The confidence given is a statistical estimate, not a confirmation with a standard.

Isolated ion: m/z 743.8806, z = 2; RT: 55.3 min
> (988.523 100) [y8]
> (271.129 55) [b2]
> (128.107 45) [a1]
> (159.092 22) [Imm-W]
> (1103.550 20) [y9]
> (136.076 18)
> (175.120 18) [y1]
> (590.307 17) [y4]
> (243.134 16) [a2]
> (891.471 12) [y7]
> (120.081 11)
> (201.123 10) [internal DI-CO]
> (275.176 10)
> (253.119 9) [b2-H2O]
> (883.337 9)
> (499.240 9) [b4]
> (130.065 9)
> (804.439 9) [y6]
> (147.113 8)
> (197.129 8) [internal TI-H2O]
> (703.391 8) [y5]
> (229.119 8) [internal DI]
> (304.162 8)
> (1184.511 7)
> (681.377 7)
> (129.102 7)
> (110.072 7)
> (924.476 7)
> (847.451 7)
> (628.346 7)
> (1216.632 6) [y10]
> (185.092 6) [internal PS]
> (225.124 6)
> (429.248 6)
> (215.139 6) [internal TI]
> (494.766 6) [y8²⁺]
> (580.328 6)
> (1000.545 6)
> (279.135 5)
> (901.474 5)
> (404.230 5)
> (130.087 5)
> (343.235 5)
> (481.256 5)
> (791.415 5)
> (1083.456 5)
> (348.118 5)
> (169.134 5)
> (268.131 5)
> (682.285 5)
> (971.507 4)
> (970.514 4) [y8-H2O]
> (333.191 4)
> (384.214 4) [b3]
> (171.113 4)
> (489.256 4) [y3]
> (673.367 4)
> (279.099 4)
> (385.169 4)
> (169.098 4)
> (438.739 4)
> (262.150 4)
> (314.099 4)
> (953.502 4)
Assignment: (ac)-LDIDPSTITWQR (prob. 0.80)
Precursor neutral mass: 1485.747 Da

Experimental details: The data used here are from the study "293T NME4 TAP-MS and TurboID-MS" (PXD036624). The sample was sourced from Homo sapiens. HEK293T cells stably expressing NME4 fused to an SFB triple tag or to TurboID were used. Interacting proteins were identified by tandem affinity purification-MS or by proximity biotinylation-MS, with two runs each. Conditions of this sample: strain: HEK293T; material: cells; treatment: bait: NME4. Digested with trypsin. Peptides were fragmented with HCD and the spectra were recorded on Q Exactive HF.